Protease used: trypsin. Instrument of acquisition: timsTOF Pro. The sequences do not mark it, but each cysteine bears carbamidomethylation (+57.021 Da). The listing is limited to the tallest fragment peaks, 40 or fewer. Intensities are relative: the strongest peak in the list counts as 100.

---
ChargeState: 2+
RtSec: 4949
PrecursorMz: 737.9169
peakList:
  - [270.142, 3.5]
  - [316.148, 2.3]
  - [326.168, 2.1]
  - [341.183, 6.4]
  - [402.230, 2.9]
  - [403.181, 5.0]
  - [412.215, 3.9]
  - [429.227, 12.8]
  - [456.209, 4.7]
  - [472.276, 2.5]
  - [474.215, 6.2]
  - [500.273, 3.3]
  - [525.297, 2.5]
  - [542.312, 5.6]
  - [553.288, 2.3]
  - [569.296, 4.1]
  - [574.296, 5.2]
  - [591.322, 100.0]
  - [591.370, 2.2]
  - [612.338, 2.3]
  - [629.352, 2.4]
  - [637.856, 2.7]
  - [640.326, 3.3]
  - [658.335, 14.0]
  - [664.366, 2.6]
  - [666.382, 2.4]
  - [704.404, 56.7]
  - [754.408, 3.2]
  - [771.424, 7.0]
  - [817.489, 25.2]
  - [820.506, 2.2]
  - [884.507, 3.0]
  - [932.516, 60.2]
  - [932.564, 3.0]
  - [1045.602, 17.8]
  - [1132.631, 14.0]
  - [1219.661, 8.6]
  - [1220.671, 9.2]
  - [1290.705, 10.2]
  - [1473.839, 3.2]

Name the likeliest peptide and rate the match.
* ALASSLDILPTFAR, probability 0.99

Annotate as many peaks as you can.
SLD internal	316.15
SSLD internal	403.18
b5-H2O+	412.22
b6-H2O+	525.30
y5-NH3+	574.30
y5+	591.32
b7-H2O+	640.33
b7+	658.34
y6+	704.40
b8+	771.42
y7+	817.49
b9+	884.51
y8+	932.52
y9+	1045.60
y10+	1132.63
y11+	1219.66
y11+ 13C	1220.67
y12+	1290.71

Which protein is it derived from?
Arylsulfatase A-like (LOC113073071, A0A6P6MZQ5, Carassius auratus), residues 331 to 344.

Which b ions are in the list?
b7, b8 and b9.